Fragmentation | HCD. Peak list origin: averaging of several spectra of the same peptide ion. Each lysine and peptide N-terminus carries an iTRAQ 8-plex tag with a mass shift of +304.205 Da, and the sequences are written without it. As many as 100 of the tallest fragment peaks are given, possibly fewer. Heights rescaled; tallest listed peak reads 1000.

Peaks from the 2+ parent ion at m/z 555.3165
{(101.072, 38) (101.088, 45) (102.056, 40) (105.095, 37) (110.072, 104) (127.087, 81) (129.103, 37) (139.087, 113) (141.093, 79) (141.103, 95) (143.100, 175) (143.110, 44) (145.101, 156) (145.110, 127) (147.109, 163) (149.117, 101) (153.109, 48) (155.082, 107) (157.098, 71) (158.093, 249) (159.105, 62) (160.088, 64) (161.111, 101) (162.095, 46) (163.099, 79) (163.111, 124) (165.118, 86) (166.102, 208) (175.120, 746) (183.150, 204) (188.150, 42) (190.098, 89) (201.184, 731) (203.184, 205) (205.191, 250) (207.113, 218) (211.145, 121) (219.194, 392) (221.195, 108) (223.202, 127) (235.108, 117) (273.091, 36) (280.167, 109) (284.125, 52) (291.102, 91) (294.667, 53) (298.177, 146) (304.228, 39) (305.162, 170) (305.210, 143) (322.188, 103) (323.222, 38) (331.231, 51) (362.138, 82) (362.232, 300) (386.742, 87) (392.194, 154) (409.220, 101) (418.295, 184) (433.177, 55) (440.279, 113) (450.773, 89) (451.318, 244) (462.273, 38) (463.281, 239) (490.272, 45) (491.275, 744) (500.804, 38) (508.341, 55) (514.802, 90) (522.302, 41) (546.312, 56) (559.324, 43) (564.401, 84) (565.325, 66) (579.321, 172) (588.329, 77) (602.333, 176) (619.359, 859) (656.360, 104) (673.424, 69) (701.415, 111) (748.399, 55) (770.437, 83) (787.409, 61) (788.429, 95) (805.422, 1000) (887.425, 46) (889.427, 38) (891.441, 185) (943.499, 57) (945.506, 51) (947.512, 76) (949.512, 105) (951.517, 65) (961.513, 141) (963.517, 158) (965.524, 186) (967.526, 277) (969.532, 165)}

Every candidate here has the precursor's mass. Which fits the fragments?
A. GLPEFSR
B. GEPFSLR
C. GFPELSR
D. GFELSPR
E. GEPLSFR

E fits best.

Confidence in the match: high
Fragment assignments:
Imm-E: 102.056
y1-NH3: 158.093
y1: 175.120
int. PLS-H2O: 280.167
int. PLS: 298.177
y2-NH3: 305.162
whole tag: 305.210
y2: 322.188
b1: 362.232
y3-NH3: 392.194
y3: 409.220
a2: 463.281
b2: 491.275
y4: 522.302
parent-H2O²⁺: 546.312
b3: 588.329
y5-NH3: 602.333
y5: 619.359
a4: 673.424
b4: 701.415
y6: 748.399
b5-H2O: 770.437